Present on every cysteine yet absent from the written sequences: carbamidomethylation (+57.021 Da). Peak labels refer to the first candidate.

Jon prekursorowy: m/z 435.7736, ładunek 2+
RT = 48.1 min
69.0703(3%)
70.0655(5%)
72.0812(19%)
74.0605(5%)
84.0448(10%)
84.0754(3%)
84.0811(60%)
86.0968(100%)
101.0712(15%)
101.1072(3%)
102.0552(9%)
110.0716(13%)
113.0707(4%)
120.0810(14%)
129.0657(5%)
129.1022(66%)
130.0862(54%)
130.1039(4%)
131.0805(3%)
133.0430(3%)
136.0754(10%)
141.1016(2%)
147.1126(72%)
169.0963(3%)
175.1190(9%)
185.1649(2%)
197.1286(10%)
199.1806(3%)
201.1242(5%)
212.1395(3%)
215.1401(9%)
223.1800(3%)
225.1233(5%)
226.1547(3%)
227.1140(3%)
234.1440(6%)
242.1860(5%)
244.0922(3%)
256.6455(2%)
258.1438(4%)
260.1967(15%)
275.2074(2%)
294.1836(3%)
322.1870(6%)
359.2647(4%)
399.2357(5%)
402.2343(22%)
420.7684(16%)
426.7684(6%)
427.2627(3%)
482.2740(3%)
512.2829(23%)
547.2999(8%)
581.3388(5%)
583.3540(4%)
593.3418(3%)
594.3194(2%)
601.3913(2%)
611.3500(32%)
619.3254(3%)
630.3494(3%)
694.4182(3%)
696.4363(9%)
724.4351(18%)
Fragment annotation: 147.1126 y_1 +K, 260.1967 y_2 +L, 359.2647 y_3 +V, 601.3913 y_5 +IE, 512.2829 b_4, 256.6455 b_4 2+, 611.3500 b_5 +V, 724.4351 b_6 +L, 129.1022 y_1-H2O, 130.0862 y_1-NH3, 242.1860 y_2-H2O, 593.3418 b_5-H2O, 594.3194 b_5-NH3, 583.3540 a_5, 696.4363 a_6, 426.7684 precursor-H2O 2+, 427.2627 precursor-NH3 2+, 399.2357 int RIE, 72.0812 immonium V, 84.0448 immonium E-H2O, 84.0811 immonium K-NH3, 86.0968 immonium L/I, 101.1072 immonium K, 102.0552 immonium E, 130.1039 y_1-H2O isotope
Top candidate: (+26.02)-SRIEVLK (favoured, 70%)
Neutral mass: 869.533 Da

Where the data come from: Sample species: Homo sapiens. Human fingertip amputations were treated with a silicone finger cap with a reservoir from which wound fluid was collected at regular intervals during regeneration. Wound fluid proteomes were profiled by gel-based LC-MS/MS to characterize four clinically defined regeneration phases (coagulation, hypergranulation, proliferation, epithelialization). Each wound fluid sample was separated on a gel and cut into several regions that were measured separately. Experimental condition: material: wound fluid; clinical group: fingertip amputation wound; treatment: silicone finger cap. The proteins had been digested by trypsin. Instrument = Q Exactive HF.